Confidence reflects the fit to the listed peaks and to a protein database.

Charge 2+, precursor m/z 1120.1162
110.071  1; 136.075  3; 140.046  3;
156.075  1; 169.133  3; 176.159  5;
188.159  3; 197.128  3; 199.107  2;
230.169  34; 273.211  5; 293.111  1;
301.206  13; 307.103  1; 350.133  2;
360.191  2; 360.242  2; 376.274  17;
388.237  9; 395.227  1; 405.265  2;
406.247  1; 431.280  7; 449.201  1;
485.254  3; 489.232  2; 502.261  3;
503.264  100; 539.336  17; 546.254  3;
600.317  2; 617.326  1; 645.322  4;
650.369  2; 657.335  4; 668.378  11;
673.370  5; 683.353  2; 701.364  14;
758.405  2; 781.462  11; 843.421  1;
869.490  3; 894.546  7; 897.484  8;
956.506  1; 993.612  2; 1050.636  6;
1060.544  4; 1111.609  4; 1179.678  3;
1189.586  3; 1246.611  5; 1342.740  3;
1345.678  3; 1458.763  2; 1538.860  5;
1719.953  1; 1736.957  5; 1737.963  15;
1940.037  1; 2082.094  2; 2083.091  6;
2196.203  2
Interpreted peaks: 376.274 y1 +K(tmt), 539.336 y2 +Y, 668.378 y3 +E, 781.462 y4 +I, 894.546 y5 +I, 993.612 y6 +V, 1050.636 y7 +G, 1179.678 y8 +E, 1342.740 y9 +Y, 1538.860 y11 +PV, 1736.957 y13 +PT, 301.206 b1 +(tmt)-A, 388.237 b2 +S, 503.264 b3 +D, 600.317 b4 +P, 701.364 b5 +T, 897.484 b7 +PV, 1060.544 b8 +Y, 1189.586 b9 +E, 1246.611 b10 +G, 1345.678 b11 +V, 1458.763 b12 +I, 650.369 y3-H2O, 485.254 b3-H2O, 683.353 b5-H2O, 273.211 a1, 360.242 a2, 673.370 a5, 869.490 a7, 169.133 PV-CO internal, 197.128 PV internal, 199.107 PT internal, 293.111 YE internal, 350.133 YEG internal, 360.191 PVY internal, 395.227 PTPV internal, 449.201 VYEG internal, 489.232 PVYE internal, 546.254 PVYEG internal, 645.322 PVYEGV internal, 136.075 imm Y, 230.169 intact tag
First choice: (tmt)-ASDPTPVYEGVIIEYK(tmt)
Confidence: 99%
Alternatives: none
Calculated mass: 2238.2189 Da; Intensity explained: 83%; Source protein: Uncharacterized protein (NEMVEDRAFT_v1g199401, A7RMR4); Residues: 92-107; Observed mass: 2238.218 Da; Residues the ladder does not order: P6-V7

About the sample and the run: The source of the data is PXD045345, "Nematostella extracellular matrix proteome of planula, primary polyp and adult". Source organism: Nematostella vectensis. The digestion used trypsin. Instrument | Q Exactive.